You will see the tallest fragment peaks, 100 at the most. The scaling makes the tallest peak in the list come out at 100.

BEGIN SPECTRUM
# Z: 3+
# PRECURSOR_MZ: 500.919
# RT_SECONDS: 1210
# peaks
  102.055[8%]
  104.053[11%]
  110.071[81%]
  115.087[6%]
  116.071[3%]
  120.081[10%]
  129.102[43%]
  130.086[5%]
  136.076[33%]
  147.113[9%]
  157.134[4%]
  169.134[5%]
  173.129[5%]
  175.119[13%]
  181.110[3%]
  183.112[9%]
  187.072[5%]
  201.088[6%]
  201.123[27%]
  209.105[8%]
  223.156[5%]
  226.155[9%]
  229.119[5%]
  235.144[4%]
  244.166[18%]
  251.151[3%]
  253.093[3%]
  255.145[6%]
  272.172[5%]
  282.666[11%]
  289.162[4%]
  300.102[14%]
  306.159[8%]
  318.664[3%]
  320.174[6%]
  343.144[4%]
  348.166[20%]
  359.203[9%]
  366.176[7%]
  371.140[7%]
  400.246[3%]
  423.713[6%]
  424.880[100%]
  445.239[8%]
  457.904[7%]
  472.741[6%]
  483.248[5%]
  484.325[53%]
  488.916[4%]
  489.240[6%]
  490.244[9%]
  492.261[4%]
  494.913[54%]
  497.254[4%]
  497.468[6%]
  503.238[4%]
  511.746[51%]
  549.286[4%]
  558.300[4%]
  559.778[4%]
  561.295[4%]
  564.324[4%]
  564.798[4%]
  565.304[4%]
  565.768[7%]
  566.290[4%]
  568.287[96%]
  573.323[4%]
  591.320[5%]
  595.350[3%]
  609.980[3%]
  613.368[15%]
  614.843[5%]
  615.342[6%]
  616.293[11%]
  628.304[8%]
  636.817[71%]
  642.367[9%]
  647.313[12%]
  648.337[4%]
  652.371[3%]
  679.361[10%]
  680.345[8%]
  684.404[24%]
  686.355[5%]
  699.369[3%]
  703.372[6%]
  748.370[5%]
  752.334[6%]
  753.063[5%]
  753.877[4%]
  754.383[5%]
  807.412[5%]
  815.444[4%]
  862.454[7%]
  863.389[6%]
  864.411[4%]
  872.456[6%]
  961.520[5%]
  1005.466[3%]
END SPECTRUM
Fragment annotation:
| m/z | ion |
|---|---|
| 175.119 | y1 |
| 272.172 | y2 |
| 359.203 | y3 |
| 490.244 | y4 |
| 752.334 | y6 |
| 511.746 | y8 2+ |
| 568.287 | y9 2+ |
| 636.817 | y10 2+ |
| 424.880 | y10 3+ |
| 686.355 | y11 2+ |
| 457.904 | y11 3+ |
| 229.119 | b2 |
| 366.176 | b3 |
| 255.145 | y2-NH3 |
| 1005.466 | y8-NH3 |
| 559.778 | y9-NH3 2+ |
| 628.304 | y10-NH3 2+ |
| 348.166 | b3-H2O |
| 423.713 | b7-H2O 2+ |
| 497.254 | b8-H2O 2+ |
| 102.055 | a1 |
| 201.123 | a2 |
| 494.913 | parent-H2O 3+ |
| 223.156 | internal HI-CO |
| 251.151 | internal HI |
| 104.053 | imm M |
| 110.071 | imm H |
| 120.081 | imm F |
What it could be:
1. EVHINRDFMSPR (99%)
Explained intensity: 53%
Protein: N-acetylmuramoyl-L-alanine amidase (Amuc_1211, B2URF1)
Residues: 51-62
Taxon: Akkermansia muciniphila
Order taken from the database: N5-R6, D7-F8

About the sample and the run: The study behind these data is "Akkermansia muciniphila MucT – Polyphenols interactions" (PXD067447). Organism of origin: Akkermansia muciniphila ATCC BAA-835. Recorded for this sample: strain: MucT (ATCC BAA-835); material: cells; medium: basal medium; treatment: vehicle control; time: 12 h. Cleaved with trypsin. MS2 spectra: HCD, acquired on Orbitrap Exploris 480.